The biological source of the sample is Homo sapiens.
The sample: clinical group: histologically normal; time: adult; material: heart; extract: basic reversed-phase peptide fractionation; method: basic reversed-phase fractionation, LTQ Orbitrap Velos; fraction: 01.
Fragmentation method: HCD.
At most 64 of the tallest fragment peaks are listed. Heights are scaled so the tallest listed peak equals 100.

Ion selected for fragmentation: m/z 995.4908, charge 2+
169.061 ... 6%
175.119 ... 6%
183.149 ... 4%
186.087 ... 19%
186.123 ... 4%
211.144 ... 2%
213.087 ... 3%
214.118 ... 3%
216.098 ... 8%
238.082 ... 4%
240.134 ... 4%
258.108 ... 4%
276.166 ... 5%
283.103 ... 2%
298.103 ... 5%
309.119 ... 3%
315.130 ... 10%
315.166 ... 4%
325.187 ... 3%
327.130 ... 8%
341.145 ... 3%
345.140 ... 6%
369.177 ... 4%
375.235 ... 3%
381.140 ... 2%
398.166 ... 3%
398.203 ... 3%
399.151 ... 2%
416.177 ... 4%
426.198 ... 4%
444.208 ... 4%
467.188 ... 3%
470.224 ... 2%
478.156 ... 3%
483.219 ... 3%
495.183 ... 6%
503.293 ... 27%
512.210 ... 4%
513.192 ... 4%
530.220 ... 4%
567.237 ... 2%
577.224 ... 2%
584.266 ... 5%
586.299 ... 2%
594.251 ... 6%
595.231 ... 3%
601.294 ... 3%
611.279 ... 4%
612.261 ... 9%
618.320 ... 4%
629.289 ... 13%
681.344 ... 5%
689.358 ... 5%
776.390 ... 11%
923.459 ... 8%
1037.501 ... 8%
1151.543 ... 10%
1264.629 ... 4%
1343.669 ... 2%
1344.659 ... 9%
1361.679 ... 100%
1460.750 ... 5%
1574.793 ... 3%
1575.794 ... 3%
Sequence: GQETNVPLNNFSADQVTR
Reliability: 0.99
Mods: none
Molecular formula: C83H132N26O31
Precursor mass error: +6.0 ppm
Matched intensity: 84%
Bonds covered: 16 of 17
Protein's organism: Homo sapiens
Measured neutral mass: 1988.967 Da
Peak assignments:
169.061 ... 6% = b2-NH3
175.119 ... 6% = y1
183.149 ... 4% = int(PL-CO)
186.087 ... 19% = b2
186.123 ... 4% = int(NV-CO)
211.144 ... 2% = int(PL)
213.087 ... 3% = unknown
214.118 ... 3% = int(NV)
216.098 ... 8% = int(TN)
238.082 ... 4% = unknown
240.134 ... 4% = unknown
258.108 ... 4% = int(QE)
276.166 ... 5% = y2
283.103 ... 2% = unknown
298.103 ... 5% = b3-NH3
309.119 ... 3% = unknown
315.130 ... 10% = b3
315.166 ... 4% = int(TNV)
325.187 ... 3% = int(PLN)
327.130 ... 8% = int(ETN-H2O)
341.145 ... 3% = unknown
345.140 ... 6% = int(ETN)
369.177 ... 4% = unknown
375.235 ... 3% = y3
381.140 ... 2% = unknown
398.166 ... 3% = b4-H2O
398.203 ... 3% = unknown
399.151 ... 2% = b4-NH3
416.177 ... 4% = b4
426.198 ... 4% = unknown
444.208 ... 4% = int(ETNV)
467.188 ... 3% = unknown
470.224 ... 2% = unknown
478.156 ... 3% = unknown
483.219 ... 3% = unknown
495.183 ... 6% = unknown
503.293 ... 27% = y4
512.210 ... 4% = b5-H2O
513.192 ... 4% = b5-NH3
530.220 ... 4% = b5
567.237 ... 2% = unknown
577.224 ... 2% = unknown
584.266 ... 5% = unknown
586.299 ... 2% = int(PLNNF)
594.251 ... 6% = unknown
595.231 ... 3% = unknown
601.294 ... 3% = y5-NH3
611.279 ... 4% = b6-H2O
612.261 ... 9% = b6-NH3
618.320 ... 4% = y5
629.289 ... 13% = b6
681.344 ... 5% = y12 2+
689.358 ... 5% = y6
776.390 ... 11% = y7
923.459 ... 8% = y8
1037.501 ... 8% = y9
1151.543 ... 10% = y10
1264.629 ... 4% = y11
1343.669 ... 2% = y12-H2O
1344.659 ... 9% = y12-NH3
1361.679 ... 100% = y12
1460.750 ... 5% = y13
1574.793 ... 3% = y14
1575.794 ... 3% = y14 isotope